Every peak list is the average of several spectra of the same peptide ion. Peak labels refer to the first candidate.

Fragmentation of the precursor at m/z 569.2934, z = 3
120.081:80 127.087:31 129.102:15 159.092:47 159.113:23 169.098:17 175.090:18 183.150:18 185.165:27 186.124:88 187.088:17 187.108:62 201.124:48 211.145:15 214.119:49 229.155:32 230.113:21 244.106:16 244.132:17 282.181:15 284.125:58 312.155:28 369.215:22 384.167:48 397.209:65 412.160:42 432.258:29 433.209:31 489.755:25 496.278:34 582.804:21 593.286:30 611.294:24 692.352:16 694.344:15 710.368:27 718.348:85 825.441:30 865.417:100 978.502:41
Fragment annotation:
- y3, 432.258
- y6, 718.348
- y7, 865.417
- y7++, 433.209
- y8, 978.502
- y8++, 489.755
- y10++, 582.804
- y1-H2O, 129.102
- b4-NH3, 412.160
- b6-H2O, 611.294
- b7-H2O, 710.368
- Imm-F, 120.081
- Imm-W, 159.092
Peptide call: QGGWLSVLFGNDERK (confidence 0.90)
Modified residues: none
Elemental formula: C76H116N22O23
Matched intensity: 40%
Species: Escherichia coli

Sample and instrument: The material is from Escherichia coli. Precursors were fragmented using HCD.